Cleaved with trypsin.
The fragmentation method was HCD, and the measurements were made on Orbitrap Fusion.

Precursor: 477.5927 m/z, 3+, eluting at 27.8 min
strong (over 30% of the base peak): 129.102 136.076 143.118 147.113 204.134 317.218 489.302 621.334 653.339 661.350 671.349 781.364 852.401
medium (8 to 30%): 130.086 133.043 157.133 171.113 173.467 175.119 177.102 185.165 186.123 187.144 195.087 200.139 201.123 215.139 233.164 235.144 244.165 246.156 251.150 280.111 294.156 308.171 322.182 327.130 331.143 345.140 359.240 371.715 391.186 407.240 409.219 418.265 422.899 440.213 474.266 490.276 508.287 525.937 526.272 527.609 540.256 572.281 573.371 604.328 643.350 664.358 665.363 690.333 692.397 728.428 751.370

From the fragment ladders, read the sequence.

The precursor appears at m/z 477.5927 with charge 3+; its neutral mass is 1429.756 Da.

The y ions, taken from the C-terminus, build up from water plus a proton (19.018):
y1 147.113: +128.095 = K
y2 204.134: +57.021 = G
y3 317.218: +113.084 = L/I
y4 418.265: +101.047 = T
y5 489.302: +71.037 = A
y6 604.328: +115.026 = D
y7 661.350: +57.022 = G
Difference between MH+ and the last y ion: 769.41 = a gap that this step does not resolve

Stepping through the b ions from the N-terminus, beginning from a proton (1.007):
b(n) 294.156: +293.149 = a gap, perhaps H + R
b(n) 407.240: +113.084 = L/I
b(n) 508.287: +101.047 = T
b(n) 671.349: +163.062 = Y

The complement of y 661.350 lies 99.07 from b 671.349: V

So far the sequence reads [gap 293.149]LTYVGDATLGK, with masses in place of the unread parts. Read L as L or I.

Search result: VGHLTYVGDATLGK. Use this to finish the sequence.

VGH accounts for the 293.149 gap (calc. 293.149).
The peptide's calculated mass is 1429.757 Da.

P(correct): 99%
Matched peaks: y1 +K at 147.113, y2 +G at 204.134, y3 +L at 317.218, y4 +T at 418.265, y5 +A at 489.302, y6 +D at 604.328, y7 +G at 661.350, b3 +VGH at 294.156, b4 +L at 407.240, b5 +T at 508.287, b6 +Y at 671.349, y1-NH3 at 130.086, y2-H2O at 186.123, y4-NH3^2 at 201.123, b5-H2O at 490.276, b6-H2O at 653.339, a2 at 129.102, internal LG-CO at 143.118, internal LG at 171.113, internal LT-CO at 187.144, internal GH at 195.087, internal LT at 215.139, internal HL at 251.150, internal GHL at 308.171, internal GDAT at 345.140, internal GHLT at 409.219, Y immonium at 136.076